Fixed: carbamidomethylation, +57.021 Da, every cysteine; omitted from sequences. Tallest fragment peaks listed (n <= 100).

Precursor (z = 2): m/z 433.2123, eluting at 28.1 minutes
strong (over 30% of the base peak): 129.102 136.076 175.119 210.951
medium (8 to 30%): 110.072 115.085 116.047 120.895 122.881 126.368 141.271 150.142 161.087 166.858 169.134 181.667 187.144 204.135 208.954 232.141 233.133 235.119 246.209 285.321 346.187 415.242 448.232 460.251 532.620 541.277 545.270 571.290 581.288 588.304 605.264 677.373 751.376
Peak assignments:
| m/z | ion |
|---|---|
| 175.119 | y1 |
| 232.141 | y2 |
| 460.251 | y4 |
| 588.304 | y5 |
| 751.376 | y6 |
| 571.290 | y5-17 |
| 136.076 | Imm-Y |
Suggested sequence: GGYQVEGR
Est. probability: 99%
Formula: C36H56N12O13; Calculated monoisotopic mass: 864.4090 Da; Mass error: +1.2 ppm; Share of listed intensity explained: 30%; Cleavages seen: 5 of 7; Organism: Mycobacterium tuberculosis; Measured neutral mass: 864.410 Da

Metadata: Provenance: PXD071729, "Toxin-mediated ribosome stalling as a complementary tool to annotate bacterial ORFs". organism=Mycobacterium tuberculosis H37Rv. Protein digestion was performed with trypsin. Data acquired on Orbitrap Eclipse.